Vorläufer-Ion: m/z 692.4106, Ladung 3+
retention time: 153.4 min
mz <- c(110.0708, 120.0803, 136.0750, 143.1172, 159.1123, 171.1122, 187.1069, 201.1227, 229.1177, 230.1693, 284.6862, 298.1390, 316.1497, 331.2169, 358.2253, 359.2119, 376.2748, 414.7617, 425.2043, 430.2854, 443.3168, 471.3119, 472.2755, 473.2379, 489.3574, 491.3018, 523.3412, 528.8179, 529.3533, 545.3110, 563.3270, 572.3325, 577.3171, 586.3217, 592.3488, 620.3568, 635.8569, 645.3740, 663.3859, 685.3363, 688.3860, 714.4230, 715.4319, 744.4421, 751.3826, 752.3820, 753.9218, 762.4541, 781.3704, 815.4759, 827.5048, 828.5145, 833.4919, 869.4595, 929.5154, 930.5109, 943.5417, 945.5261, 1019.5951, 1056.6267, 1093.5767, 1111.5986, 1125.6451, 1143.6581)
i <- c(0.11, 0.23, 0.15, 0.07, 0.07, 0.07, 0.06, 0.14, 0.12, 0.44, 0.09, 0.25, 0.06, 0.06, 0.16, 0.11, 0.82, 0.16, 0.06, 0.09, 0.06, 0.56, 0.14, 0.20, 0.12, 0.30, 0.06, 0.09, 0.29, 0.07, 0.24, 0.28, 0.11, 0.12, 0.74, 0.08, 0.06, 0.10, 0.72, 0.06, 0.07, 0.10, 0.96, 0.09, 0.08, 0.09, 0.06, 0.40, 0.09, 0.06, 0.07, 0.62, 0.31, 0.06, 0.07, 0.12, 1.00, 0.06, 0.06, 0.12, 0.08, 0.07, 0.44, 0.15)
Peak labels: {"943.5417": "b6", "715.4319": "b4", "376.2748": "y1", "592.3488": "y3", "663.3859": "y4", "828.5145": "b5", "471.3119": "b2", "230.1693": "whole tag", "1125.6451": "b8-H2O", "762.4541": "y5", "833.4919": "y6", "491.3018": "y2", "298.1390": "int(DIS-H2O)", "120.0803": "imm F", "473.2379": "int(PFID)", "358.2253": "b1", "1143.6581": "b8", "201.1227": "int(IS)", "1056.6267": "b7", "229.1177": "int(ID)", "586.3217": "int(PFIDI)", "645.3740": "y4-H2O", "744.4421": "y5-H2O", "159.1123": "int(SV-CO)", "143.1172": "int(VA-CO)", "171.1122": "int(VA)", "1019.5951": "y8", "815.4759": "y6-H2O", "316.1497": "int(DIS)", "443.3168": "a2", "187.1069": "int(SV)"}
Peptide matches:
#1 [+229.1629]-QLPFIDISVAVATDK[+229.1629]	confident, 99%
Theoretical neutral mass: 2074.2080 Da; Mass error: +1.0 ppm; Matched intensity: 73%; Bonds covered: 13 of 14; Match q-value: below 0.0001; Protein's organism: Felis catus; Observed mass: 2074.210 Da; Order not fixed by the main ion series: P3-F4

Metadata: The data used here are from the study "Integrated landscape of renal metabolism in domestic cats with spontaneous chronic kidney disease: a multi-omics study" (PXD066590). Species sampled: Felis catus. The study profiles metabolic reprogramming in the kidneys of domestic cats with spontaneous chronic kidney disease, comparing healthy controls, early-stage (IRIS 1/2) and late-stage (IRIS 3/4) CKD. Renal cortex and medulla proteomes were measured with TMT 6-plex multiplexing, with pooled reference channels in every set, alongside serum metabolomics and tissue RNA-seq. Recorded for this sample: material: kidney cortex. Proteins were cut into peptides with trypsin. MS instrument: Orbitrap Fusion Lumos.